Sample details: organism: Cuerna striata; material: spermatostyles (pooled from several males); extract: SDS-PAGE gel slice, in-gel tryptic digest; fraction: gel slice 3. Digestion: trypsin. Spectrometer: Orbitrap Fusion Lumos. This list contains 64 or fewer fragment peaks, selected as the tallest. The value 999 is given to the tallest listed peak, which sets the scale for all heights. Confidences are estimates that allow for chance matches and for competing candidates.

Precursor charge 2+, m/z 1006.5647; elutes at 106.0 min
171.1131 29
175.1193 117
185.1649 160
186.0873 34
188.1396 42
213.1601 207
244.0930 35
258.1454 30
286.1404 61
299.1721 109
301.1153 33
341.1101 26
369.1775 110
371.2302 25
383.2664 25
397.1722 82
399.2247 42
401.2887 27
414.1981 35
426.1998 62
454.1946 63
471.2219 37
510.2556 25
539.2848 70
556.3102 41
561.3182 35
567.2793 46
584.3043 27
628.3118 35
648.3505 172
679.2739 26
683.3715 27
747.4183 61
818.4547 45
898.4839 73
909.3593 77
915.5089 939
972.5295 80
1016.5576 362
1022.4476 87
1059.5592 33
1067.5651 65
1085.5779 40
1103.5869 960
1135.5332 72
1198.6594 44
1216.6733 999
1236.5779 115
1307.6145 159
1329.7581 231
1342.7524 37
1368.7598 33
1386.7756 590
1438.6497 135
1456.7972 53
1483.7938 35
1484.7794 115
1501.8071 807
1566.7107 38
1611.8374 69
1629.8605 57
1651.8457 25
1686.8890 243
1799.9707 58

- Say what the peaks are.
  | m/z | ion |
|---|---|
| 175.1193 | y1 +R |
| 401.2887 | y3 +LI |
| 561.3182 | y4 +C(+57.02) |
| 648.3505 | y5 +S |
| 747.4183 | y6 +V |
| 818.4547 | y7 +A |
| 915.5089 | y8 +P |
| 1016.5576 | y9 +T |
| 1103.5869 | y10 +S |
| 1216.6733 | y11 +L |
| 1329.7581 | y12 +I |
| 1386.7756 | y13 +G |
| 1501.8071 | y14 +N(+0.98) |
| 1629.8605 | y15 +Q |
| 1686.8890 | y16 +G |
| 1799.9707 | y17 +I |
| 213.1601 | b2 +LV |
| 383.2664 | b4 +IG |
| 683.3715 | b7 +QN(+0.98)G |
| 1611.8374 | b16 |
| 898.4839 | y8-NH3 |
| 1085.5779 | y10-H2O |
| 1198.6594 | y11-H2O |
| 1368.7598 | y13-H2O |
| 1483.7938 | y14-H2O |
| 1484.7794 | y14-NH3 |
| 185.1649 | a2 |
| 171.1131 | int. IG |
| 186.0873 | int. GQ |
| 244.0930 | int. QN(+0.98) |
| 258.1454 | int. AVS |
| 286.1404 | int. N(+0.98)GI |
| 299.1721 | int. IGQ |
| 301.1153 | int. GQN(+0.98) |
| 371.2302 | int. GILS |
| 399.2247 | int. N(+0.98)GIL |
| 414.1981 | int. IGQN(+0.98) |
| 628.3118 | int. PAVSC(+57.02)L |

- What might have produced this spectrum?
  LVIGQN(+0.98)GILSTPAVSC(+57.02)LIR
Chance of being right: 0.99

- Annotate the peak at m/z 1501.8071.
  The peak at m/z 1501.8071 is y14: the last 14 residues (NGILSTPAVSCLIR), charge 1+.